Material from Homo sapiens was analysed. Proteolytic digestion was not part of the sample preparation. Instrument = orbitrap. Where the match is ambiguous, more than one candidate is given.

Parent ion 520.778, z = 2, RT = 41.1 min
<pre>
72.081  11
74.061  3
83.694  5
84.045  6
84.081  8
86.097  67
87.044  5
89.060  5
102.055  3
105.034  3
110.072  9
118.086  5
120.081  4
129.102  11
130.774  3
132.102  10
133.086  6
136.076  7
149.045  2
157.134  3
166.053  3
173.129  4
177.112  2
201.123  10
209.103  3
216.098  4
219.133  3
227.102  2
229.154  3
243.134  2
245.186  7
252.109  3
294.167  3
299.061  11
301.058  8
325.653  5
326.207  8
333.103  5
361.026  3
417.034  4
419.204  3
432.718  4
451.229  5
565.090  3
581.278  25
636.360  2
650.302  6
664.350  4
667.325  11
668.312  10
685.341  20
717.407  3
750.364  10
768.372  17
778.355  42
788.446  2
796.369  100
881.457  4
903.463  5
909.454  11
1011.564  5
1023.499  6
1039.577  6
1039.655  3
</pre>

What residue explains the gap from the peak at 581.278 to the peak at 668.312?
The gap equals 87.034 and corresponds to serine (S), which has a residue mass of 87.032.

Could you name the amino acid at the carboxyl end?
L/I, that is, leucine or isoleucine.

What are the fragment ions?
y1 +L = 132.102, y2 +I = 245.186, b2 +RH = 294.167, b5 +SAE = 581.278, b6 +S = 668.312, b7 +Q = 796.369, b8 +I = 909.454, b6-H2O = 650.302, b6-H2O²⁺ = 325.653, b7-H2O = 778.355, a7 = 768.372, a8 = 881.457, int. SQ = 216.098, immonium E-H2O = 84.045, immonium L/I = 86.097, immonium E = 102.055, immonium H = 110.072

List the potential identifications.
{"RHSAESQIL": "very high, 99%"}

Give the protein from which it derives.
Nicotinamide N-methyltransferase (NNMT, P40261), residues 30 to 38.

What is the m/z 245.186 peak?
The signal at m/z 245.186 corresponds to y2, namely the last 2 residues (IL), charge 1+.

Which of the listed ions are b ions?
b2, b5, b6, b7 and b8.